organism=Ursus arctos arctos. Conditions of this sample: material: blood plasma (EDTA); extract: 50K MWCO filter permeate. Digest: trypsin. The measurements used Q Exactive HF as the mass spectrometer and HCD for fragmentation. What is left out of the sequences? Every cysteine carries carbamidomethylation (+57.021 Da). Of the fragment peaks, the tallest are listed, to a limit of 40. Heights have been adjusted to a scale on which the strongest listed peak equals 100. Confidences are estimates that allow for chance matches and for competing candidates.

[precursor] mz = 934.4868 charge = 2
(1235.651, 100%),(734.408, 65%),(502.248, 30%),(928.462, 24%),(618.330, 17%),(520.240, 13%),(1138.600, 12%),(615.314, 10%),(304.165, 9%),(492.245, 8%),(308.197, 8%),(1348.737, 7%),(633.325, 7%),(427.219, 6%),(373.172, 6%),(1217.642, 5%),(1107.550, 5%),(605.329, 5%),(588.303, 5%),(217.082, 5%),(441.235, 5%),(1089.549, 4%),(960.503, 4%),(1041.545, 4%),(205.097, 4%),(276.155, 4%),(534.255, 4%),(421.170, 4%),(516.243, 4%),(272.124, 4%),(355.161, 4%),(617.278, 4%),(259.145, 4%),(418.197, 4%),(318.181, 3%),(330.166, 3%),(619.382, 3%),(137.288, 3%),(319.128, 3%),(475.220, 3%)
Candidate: TDVGFLPPLPTLDPEEK (confidence 99%)
Modified residues: none | Molecular formula: C86H134N18O28 | Calculated monoisotopic mass: 1866.9615 Da | Explained intensity: 70% | Bonds covered: 9 of 16 | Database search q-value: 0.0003 | Observed mass: 1866.959 Da | Residues the ladder does not order: T1-D2, V3-G4, P10-L12, P14-E15, E16-K17
Matched peaks: {"internal GF": 205.10, "b2": 217.08, "internal DVG": 272.12, "y2": 276.16, "internal VGF": 304.17, "internal LPP": 308.20, "internal GFL": 318.18, "internal TLD": 330.17, "b4-H2O": 355.16, "b4": 373.17, "internal PTLD": 427.22, "a5": 492.25, "y4": 502.25, "b5": 520.24, "a6": 605.33, "b6-H2O": 615.31, "y5": 617.28, "y11(2+)": 618.33, "internal PPLPTL": 619.38, "b6": 633.33, "y8": 928.46, "y9": 1041.55, "y11-H2O": 1217.64, "y11": 1235.65, "y12": 1348.74}